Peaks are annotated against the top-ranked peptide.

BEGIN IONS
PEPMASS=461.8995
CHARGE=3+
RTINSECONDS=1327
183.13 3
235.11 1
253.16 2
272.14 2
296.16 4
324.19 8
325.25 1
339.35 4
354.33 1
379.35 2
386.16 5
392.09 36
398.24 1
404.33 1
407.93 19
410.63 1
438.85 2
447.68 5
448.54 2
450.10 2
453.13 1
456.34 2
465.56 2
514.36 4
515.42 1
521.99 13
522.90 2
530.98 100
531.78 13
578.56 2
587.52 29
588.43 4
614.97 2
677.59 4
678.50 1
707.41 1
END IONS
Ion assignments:
- y3+ +NPR, 386.16
- y4+ +K, 514.36
- y5++ +Y, 339.35
- y6++ +H, 407.93
- y8++ +MD, 530.98
- y9++ +I, 587.52
- y9+++, 392.09
- b3+ +[-17.0265]-QVI, 324.19
- y8-H2O++, 521.99
- a2+, 183.13
- a3+, 296.16
- y4+ isotope, 515.42
First choice: [-17.0265]-QVIMDHYKNPR
ID confidence: 99%
Modified residues: cyclisation to pyroglutamate on the N-terminus; Theoretical neutral mass: 1382.6765 Da; Explained intensity: 80%; Cleavages seen: 6 of 10; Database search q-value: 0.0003; From protein: Zinc-dependent sulfurtransferase SufU (sufU, O32163); Residues: 13-23; Species: Bacillus subtilis; Residues whose order the peaks leave open: Q1-V2, M4-D5, N9-R11

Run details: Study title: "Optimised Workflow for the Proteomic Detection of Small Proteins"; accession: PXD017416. This sample is of Bacillus subtilis subsp. subtilis str. 168 origin. Conditions of this sample: strain: 168 trp+; material: cells (intracellular proteins); extract: Arg-C digest; method: LTQ Orbitrap Elite, CID. Fragmentation by CID. Expect fragment mass errors of up to 0.5 m/z.